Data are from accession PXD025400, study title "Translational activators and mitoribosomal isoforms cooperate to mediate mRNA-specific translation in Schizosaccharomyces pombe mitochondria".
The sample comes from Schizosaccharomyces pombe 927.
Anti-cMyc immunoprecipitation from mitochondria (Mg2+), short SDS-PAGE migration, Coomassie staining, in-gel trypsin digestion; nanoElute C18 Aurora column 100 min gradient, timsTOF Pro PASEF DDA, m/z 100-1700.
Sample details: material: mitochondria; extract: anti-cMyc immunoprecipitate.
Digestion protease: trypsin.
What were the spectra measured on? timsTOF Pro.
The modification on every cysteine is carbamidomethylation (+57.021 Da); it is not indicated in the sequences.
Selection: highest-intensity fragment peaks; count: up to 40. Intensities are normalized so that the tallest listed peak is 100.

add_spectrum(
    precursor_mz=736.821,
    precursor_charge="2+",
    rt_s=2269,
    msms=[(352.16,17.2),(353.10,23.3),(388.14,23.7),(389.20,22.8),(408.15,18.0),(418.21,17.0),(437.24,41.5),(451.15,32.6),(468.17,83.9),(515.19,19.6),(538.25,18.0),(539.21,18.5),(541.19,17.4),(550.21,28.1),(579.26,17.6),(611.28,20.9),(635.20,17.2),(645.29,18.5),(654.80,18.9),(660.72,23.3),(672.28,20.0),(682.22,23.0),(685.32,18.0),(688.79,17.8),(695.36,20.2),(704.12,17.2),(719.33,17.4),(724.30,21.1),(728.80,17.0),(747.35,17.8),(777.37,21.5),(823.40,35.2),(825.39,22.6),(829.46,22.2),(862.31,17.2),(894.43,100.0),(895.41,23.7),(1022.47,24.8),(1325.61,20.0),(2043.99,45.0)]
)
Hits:
#1 M[Oxidation]SSEQAEDAAYVR: 90%
Modified residues: oxidation on M1 | Elemental formula: C59H93N17O25S | Monoisotopic mass: 1471.6249 Da | Matched intensity: 29% | Source protein: Probable cation-transporting ATPase C1672.11c (SPCC1672.11c, O74431) | Protein positions: 710-722 | Taxon: Schizosaccharomyces pombe | Order not shown by the fragments: S2-E4, E7-A10, Y11-R13
Peaks accounted for:
mz,ion
437.24,y3 +YVR
823.40,y7
894.43,y8 +A
1022.47,y9 +Q
1325.61,y12 +SSE
451.15,b4
611.28,y11-NH3++
654.80,y12-NH3++